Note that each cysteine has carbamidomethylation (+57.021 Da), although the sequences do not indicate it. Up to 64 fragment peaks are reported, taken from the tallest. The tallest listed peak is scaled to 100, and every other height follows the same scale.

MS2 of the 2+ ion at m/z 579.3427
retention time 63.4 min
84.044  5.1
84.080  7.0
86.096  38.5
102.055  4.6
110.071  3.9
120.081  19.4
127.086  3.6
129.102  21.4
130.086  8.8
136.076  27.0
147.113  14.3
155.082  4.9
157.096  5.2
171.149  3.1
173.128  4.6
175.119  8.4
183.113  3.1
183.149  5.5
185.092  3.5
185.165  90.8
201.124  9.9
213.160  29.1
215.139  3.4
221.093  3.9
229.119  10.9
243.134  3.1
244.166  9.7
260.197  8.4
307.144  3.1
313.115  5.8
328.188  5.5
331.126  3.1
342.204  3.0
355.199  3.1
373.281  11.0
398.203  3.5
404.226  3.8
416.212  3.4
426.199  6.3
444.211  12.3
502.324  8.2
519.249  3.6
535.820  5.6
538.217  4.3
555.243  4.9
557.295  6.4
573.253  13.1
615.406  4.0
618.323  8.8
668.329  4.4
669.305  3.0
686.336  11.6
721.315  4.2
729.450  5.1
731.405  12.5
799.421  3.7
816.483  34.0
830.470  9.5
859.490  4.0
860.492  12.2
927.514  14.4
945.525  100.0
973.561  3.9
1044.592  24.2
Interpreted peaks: y(1) = 147.113 | y(2) = 260.197 | y(3) = 373.281 | y(4) = 502.324 | y(5) = 615.406 | y(6) = 729.450 | y(7) = 816.483 | y(8) = 945.525 | y(9) = 1044.592 | b(2) = 213.160 | b(3) = 342.204 | y(1)-H2O = 129.102 | y(1)-NH3 = 130.086 | y(8)-H2O = 927.514 | a(2) = 185.165 | internal LE-CO = 215.139 | internal LE = 243.134 | internal ESN-H2O = 313.115 | internal ESN = 331.126 | internal ESNL = 444.211 | immonium E-H2O = 84.044 | immonium K-NH3 = 84.080 | immonium L/I = 86.096 | immonium E = 102.055
Best candidate: IVESNLEILK
Probability: 99%
Modified residues: none
Molecular formula: C52H92N12O17
Mass error: +0.4 ppm
Backbone bonds with an ion: 9 of 9
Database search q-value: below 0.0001
From protein: ABC transporter I member 6 (KIW84_070608, A0A9D4VGH4)
Location: 53-62
Protein's organism: Pisum sativum
Measured neutral mass: 1156.671 Da
Looks chimeric with: IDVVIVDTAGR, charge 2, m/z 579.33; its peaks: y(1) = 175.119 | b(2) = 229.119 | b(3) = 328.188 | y(4) = 404.226 | y(5) = 519.249 | y(6) = 618.323 | y(7) = 731.405 | y(8) = 830.470

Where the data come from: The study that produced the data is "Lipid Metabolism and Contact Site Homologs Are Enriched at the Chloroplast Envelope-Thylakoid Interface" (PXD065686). The sample derives from Lathyrus oleraceus. Pea chloroplasts were lysed, and membranes were separated on discontinuous then continuous sucrose gradients. Fractions were TCA-precipitated, gel-loaded and digested in-gel with trypsin. Peptides were run by nano-LC-MS/MS on a CSH C18 column with an Orbitrap Eclipse and searched with Mascot. Recorded for this sample: material: chloroplast membrane fraction; extract: sucrose gradient membrane fraction, in-gel tryptic digest. The proteins were cleaved with trypsin. Instrument used: Orbitrap Eclipse.